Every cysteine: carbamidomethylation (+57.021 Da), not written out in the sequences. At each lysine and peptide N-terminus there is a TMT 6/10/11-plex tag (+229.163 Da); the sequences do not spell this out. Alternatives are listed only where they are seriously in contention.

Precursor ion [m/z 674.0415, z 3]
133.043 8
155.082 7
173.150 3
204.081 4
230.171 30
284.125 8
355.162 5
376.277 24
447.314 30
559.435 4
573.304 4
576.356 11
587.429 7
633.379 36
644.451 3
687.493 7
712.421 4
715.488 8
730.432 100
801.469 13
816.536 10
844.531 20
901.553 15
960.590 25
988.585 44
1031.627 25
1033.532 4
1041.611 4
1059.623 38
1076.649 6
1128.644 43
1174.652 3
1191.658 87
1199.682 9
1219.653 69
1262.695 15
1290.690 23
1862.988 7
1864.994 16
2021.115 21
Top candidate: KGAEGSACAPGEAK
ID confidence: very high, 99%
Modified residues: only the fixed ones
Molecular formula: C77[13C]12H149N20[15N]3O27S
Monoisotopic mass: 2019.1028 Da
Share of listed intensity explained: 85%
Bond coverage: 13 of 13
From protein: Zinc finger protein 516 (ZNF516, Q92618)
Location: 158-171
Identified fragments: y5 = 730.432, a8 = 1191.658, b8 = 1219.653, b6 = 988.585, b7 = 1059.623, y4 = 633.379, cleaved tag = 230.171, y2 = 447.314, a7 = 1031.627, a6 = 960.590, y1 = 376.277, b9 = 1290.690, b4 = 844.531, a9 = 1262.695, b5 = 901.553, y6 = 801.469, y3 = 576.356, a4 = 816.536, b3 = 715.488, PGE internal = 284.125, imm. C(cam) = 133.043, a3 = 687.493, PG internal = 155.082, b1 = 587.429, APGE internal = 355.162, b7-H2O = 1041.611, a1 = 559.435, y5-H2O = 712.421, b2 = 644.451

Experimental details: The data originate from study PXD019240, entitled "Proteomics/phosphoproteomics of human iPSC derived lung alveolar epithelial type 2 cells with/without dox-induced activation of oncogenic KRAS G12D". The sample is from Homo sapiens. Human iPSC-derived alveolar epithelial type 2 cells (iAEC2s) engineered with a doxycycline-inducible oncogenic KRAS G12D cassette were used to model the earliest events of lung adenocarcinoma initiation. Dox-exposed and vehicle-exposed cells were compared by TMT-labelled deep proteomics and phosphoproteomics; all eight samples were pooled in one TMT set, so every run holds both conditions. Sample details: strain: iPSC line with NKX2-1 GFP and SFTPC tdTomato reporters; material: iPSC-derived alveolar epithelial type 2 cells; genotype: doxycycline-inducible KRAS G12D in AAVS1; extract: whole proteome; tmt mix: doxycycline vs vehicle. The digesting enzyme was trypsin. The measurements were made on Q Exactive HF-X. Charge deconvolution was applied to those fragments whose charge was readable.